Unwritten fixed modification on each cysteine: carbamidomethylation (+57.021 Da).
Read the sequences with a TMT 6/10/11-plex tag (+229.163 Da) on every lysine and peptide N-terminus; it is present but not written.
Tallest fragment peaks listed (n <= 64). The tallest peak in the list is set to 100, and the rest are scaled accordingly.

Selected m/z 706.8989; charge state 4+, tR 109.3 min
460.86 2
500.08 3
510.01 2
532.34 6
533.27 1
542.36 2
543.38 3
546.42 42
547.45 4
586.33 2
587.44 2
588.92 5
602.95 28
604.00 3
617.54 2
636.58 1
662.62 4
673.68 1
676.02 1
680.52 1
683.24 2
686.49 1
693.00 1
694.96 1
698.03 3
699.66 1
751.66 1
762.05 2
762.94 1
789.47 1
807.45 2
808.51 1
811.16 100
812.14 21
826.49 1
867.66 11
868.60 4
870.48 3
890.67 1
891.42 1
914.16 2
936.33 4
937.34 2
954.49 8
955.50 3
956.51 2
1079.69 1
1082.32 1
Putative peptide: SSSQSTFHIPLSPVEVKPGNVR
Assignment confidence: fairly confident
Also possible: none
Elemental formula: C120[13C]8H208N32[15N]2O37
Calculated mass: 2823.5649 Da
Explained intensity: 68%
Cleavages seen: 6 of 21
Protein: Rho guanine nucleotide exchange factor 11 (ARHGEF11, O15085)
Residues: 545-566
Taxon: Homo sapiens
Residues the ladder does not order: S1-F7, P10-S12, P13-E15, V16-K17, P18-R22
Marked peaks:
* 500.08 = y7 2+
* 542.36 = y5
* 546.42 = b8 2+
* 602.95 = b9 2+
* 662.62 = y10 2+
* 811.16 = y13 2+
* 867.66 = y14 2+
* 954.49 = b7
* 955.50 = b7 isotope

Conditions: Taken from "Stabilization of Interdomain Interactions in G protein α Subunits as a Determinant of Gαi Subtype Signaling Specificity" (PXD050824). Material from Homo sapiens was analysed. The protease used was trypsin. Instrument: Orbitrap Fusion (fragmentation by CID). Fragments were measured at unit resolution, so match them within 0.5 m/z.